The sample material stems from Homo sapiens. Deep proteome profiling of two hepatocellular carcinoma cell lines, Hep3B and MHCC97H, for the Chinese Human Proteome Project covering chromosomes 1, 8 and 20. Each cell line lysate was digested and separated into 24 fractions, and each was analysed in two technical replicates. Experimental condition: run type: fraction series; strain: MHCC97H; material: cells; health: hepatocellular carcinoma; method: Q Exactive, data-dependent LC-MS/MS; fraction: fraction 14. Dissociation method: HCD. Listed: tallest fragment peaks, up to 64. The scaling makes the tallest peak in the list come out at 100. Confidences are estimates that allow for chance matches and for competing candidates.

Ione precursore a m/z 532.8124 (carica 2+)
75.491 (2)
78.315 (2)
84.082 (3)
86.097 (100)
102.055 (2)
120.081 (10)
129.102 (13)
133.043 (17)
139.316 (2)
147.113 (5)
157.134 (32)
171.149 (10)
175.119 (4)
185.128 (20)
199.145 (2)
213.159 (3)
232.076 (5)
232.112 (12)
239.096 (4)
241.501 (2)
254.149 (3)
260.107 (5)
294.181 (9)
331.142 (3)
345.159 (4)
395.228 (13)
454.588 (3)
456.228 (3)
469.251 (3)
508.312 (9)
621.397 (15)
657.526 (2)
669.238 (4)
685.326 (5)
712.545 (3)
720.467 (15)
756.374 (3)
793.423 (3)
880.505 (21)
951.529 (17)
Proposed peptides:
#1 IAC[Carbamidomethyl]VILTFK: 99%
Monoisotopic mass: 1063.6100 Da
Bonds covered: 8 of 8
Measured neutral mass: 1063.610 Da
Order taken from the database: none
Peak labels:
  84.082 immonium K-NH3
  86.097 immonium L/I
  120.081 immonium F
  129.102 y1-H2O
  133.043 immonium C(cam)
  147.113 y1
  157.134 a2
  185.128 b2
  213.159 int VI
  232.076 int AC[Carbamidomethyl]
  232.112 int C[Carbamidomethyl]V-CO
  260.107 int C[Carbamidomethyl]V
  294.181 y2
  331.142 int AC[Carbamidomethyl]V
  345.159 b3
  395.228 y3
  508.312 y4
  621.397 y5
  720.467 y6
  880.505 y7
  951.529 y8